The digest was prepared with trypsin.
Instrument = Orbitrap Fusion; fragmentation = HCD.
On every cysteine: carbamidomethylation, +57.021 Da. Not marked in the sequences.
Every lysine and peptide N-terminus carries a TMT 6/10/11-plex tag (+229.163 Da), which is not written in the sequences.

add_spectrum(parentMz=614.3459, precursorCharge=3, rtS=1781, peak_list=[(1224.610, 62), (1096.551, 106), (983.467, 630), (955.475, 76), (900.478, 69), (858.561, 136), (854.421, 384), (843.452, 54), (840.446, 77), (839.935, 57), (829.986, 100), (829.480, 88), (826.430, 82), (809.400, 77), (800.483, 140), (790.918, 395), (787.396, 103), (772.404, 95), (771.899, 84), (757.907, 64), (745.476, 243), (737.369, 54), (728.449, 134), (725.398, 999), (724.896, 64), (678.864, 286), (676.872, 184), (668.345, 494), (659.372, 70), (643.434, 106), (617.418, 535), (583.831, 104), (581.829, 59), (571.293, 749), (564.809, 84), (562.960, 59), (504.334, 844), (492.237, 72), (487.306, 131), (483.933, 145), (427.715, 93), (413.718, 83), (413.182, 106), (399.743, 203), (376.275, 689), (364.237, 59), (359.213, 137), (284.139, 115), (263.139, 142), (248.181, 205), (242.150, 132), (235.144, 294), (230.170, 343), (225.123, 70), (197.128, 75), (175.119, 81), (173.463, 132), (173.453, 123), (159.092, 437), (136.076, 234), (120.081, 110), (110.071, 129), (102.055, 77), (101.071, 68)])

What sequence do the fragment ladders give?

Neutral precursor mass: 1840.016 Da, from m/z 614.3459 at charge 3+.

y ions: C-terminus first, starting mass water plus a proton (19.018):
y1 376.275: +357.257 = K(+229.16)
y2 504.334: +128.059 = Q
y3 617.418: +113.084 = L/I
y4 745.476: +128.058 = Q
y5 858.561: +113.085 = L/I
The last y ion falls 982.46 short of MH+, which corresponds to a stretch of undetermined residues

b ions read from the N-terminal end; the starting point is a proton (1.007):
b1 359.213: +358.206 = E with the terminal +229.16
b3 571.293: +212.080 = tentatively D + P, order unknown
b4 668.345: +97.052 = P
b5 854.421: +186.076 = W
b6 983.467: +129.046 = E
b7 1096.551: +113.084 = L/I
b8 1224.610: +128.059 = Q
MH+ less water exceeds the last b ion by 598.40, corresponding to a stretch of undetermined residues

Partial sequence: E[212.080 Da]PWELQLQK. L stands for leucine or isoleucine, which have the same mass.

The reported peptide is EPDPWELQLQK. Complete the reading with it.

- PD: calculated 212.080, observed 212.080
Total: 1840.014 Da calculated, 1840.016 Da from the precursor.

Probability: 99%
Matched peaks: Imm-Q 101.071, Imm-E 102.055, Imm-W 159.092, tag ion 230.170, internal-LQ 242.150, internal-PW 284.139, b1 359.213, y1 376.275, internal-PWE 413.182, y2-NH3 487.306, y2 504.334, b3 571.293, y3 617.418, b4 668.345, y4-NH3 728.449, y4 745.476, a5 826.430, b5 854.421, y5 858.561, a6 955.475, b6 983.467, b7 1096.551, b8 1224.610